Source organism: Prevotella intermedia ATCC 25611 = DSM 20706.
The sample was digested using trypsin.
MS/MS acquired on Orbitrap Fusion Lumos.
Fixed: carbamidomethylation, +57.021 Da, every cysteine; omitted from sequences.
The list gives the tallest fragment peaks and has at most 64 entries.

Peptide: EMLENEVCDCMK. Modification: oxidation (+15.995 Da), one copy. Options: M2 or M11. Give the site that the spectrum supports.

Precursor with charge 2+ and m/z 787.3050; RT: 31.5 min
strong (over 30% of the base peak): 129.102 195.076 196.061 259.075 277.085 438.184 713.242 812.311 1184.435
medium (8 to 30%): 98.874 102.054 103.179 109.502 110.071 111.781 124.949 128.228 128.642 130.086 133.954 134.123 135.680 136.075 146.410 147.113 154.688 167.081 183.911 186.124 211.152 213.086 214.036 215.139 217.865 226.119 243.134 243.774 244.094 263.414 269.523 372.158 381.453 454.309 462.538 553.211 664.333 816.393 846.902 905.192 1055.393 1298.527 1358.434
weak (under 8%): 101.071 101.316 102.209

Modification site M2, peptide EM[Oxidation]LENEVCDCMK. The signal assigned to b2 at 277.085, y3 at 438.184 and y5 at 713.242 is compatible with M2 and not with M11.

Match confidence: 99%
Labelled peaks: 147.11 y1; 438.18 y3; 553.21 y4; 713.24 y5; 812.31 y6; 1055.39 y8; 1184.44 y9; 277.09 b2; 129.10 y1-H2O; 130.09 y1-NH3; 213.09 b2-CH4SO; 259.08 b2-H2O; 372.16 b3-H2O; 102.05 a1